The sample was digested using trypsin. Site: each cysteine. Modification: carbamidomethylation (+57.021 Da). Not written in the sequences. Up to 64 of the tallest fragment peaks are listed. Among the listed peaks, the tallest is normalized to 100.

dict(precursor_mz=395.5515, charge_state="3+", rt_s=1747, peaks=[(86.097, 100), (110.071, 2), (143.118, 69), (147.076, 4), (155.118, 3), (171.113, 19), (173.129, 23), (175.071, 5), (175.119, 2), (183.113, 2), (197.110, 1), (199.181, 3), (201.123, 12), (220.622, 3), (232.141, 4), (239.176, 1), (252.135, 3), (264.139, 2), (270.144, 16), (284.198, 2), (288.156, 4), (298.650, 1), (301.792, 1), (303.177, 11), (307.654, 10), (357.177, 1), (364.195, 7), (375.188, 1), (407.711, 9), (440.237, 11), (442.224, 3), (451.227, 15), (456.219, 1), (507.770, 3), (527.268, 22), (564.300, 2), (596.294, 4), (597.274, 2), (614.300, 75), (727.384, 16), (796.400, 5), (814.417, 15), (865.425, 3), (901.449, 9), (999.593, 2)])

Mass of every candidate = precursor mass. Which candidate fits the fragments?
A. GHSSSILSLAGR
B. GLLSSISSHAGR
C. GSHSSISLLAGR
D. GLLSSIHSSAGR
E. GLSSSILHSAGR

GLLSSISSHAGR (B). Count of matched b and y ions: 3 for A, 18 for B, 3 for C, 14 for D and 7 for E.

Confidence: almost certain
Annotation:
y1: 175.12
y2: 232.14
y3: 303.18
y4: 440.24
y4(2+): 220.62
y5: 527.27
y5(2+): 264.14
y6: 614.30
y6(2+): 307.65
y7: 727.38
y7(2+): 364.20
y8: 814.42
y8(2+): 407.71
y9: 901.45
y9(2+): 451.23
y10(2+): 507.77
b2: 171.11
b3: 284.20
y6-H2O: 596.29
y6-NH3: 597.27
y6-H2O(2+): 298.65
y8-H2O: 796.40
y9-H2O(2+): 442.22
a2: 143.12
int. SS-CO: 147.08
int. LS-CO: 173.13
int. SS: 175.07
int. LS-H2O: 183.11
int. LS: 201.12
int. LSS-H2O: 270.14
int. LSS: 288.16
int. SSIS: 375.19
imm(L/I): 86.10
imm(H): 110.07